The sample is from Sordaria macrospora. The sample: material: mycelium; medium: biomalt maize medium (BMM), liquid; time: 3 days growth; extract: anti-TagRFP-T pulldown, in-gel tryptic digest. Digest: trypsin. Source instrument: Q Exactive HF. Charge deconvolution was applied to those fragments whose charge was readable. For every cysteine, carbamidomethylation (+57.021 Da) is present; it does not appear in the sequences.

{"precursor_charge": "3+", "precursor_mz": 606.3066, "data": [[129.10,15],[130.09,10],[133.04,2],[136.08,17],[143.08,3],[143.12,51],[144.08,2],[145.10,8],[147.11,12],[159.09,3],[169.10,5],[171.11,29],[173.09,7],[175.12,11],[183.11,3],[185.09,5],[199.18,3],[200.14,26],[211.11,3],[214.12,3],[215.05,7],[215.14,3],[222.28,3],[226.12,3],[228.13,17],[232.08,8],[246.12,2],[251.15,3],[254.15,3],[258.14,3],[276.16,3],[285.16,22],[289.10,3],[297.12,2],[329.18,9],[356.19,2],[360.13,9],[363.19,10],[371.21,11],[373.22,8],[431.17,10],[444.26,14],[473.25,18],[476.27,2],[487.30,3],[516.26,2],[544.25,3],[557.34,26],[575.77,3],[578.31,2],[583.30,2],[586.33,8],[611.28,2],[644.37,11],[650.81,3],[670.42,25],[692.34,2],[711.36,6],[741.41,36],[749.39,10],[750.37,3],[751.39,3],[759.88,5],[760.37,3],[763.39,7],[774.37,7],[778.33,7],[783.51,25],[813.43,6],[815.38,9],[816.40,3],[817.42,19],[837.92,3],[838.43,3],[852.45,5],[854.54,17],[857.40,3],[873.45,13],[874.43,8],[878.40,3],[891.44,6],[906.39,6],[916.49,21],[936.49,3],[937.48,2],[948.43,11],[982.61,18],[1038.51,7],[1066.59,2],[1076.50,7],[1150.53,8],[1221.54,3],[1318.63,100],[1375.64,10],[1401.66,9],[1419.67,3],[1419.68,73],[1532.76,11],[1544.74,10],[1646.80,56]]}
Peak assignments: y1 +K 147.11; y2 +E 276.16; y3 +S 363.19; y4 +L 476.27; y6 +PA 644.37; y7 +P 741.41; y7^2+ 371.21; y11 1150.53; y11^2+ 575.77; y13 +PA 1318.63; y14 +T 1419.68; y15 +I 1532.76; y16 +N 1646.80; y17^2+ +V 873.45; b2 +AV 171.11; b3 +N 285.16; b10 948.43; b11 +Q 1076.50; y1-H2O 129.10; y1-NH3 130.09; y2-H2O 258.14; y3-H2O^2+ 173.09; y8-NH3 852.45; y13-H2O^2+ 650.81; y14-H2O 1401.66; y16-NH3^2+ 815.38; a2 143.12; internal PA 169.10; internal NI-CO 200.14; internal VN 214.12; internal IT 215.14; internal QP 226.12; internal NI 228.13; internal NIT 329.18
Interpretation: AVNITPAGSDQPPALSEK + a sodium ion in place of a proton (+21.982 Da) (site open)
ID confidence: fairly high
Protein: OPT oligopeptide transporter (SMACR_03063, A0A8S8ZU29) | Position in protein: 9-26 | Taxon: Sordaria macrospora | Neutral mass: 1815.898 Da